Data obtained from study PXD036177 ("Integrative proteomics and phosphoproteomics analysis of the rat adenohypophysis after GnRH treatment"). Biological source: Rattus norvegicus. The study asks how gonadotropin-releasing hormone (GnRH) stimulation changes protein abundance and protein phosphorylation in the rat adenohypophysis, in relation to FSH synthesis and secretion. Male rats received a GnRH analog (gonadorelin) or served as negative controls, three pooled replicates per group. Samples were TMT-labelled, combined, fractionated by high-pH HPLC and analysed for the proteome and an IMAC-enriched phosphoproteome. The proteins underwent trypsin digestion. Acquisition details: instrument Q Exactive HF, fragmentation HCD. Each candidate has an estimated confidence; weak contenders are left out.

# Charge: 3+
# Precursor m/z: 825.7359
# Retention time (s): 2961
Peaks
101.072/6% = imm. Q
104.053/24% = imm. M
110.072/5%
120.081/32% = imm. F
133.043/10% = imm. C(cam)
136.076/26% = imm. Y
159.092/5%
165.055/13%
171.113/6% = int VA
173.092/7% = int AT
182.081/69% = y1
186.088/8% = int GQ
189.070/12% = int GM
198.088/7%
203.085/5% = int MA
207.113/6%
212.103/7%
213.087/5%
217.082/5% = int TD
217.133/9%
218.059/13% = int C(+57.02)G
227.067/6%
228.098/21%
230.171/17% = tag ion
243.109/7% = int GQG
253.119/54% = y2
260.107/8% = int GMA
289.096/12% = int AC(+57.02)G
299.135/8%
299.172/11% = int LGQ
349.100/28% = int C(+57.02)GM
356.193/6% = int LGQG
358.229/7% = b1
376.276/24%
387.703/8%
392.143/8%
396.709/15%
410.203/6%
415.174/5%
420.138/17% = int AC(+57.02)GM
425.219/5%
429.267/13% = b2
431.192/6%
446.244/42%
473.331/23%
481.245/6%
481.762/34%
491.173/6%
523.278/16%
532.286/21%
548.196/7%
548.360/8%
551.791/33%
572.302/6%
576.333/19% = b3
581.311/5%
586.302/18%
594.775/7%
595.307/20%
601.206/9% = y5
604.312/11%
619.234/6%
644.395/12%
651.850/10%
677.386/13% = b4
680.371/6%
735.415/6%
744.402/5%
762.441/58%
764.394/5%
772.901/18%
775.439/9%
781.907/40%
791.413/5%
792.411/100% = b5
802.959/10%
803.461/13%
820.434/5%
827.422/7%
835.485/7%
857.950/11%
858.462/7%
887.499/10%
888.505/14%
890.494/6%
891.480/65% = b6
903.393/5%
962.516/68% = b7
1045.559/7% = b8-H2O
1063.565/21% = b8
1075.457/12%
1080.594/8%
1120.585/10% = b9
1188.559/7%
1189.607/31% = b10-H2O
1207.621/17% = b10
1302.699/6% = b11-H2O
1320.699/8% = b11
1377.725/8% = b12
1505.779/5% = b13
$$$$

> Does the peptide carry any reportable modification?
Yes, the peptide bears a TMT 6/10/11-plex tag on the N-terminus and carbamidomethylation on C19.

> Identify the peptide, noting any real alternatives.
(+229.16)-QAFTDVATGSLGQGLGAAC(+57.02)GMAY
Certainty: 99%

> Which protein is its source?
Transketolase (Tkt, P50137), residues 115 to 137.

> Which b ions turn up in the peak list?
b1, b2, b3, b4, b5, b6, b7, b8, b9, b10, b11, b12 and b13.

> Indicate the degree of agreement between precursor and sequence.
Computed m/z 825.7330, giving +3.5 ppm error.

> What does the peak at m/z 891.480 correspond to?
Ion b6 is the peak at m/z 891.480: the first 6 residues (QAFTDV), charge 1+.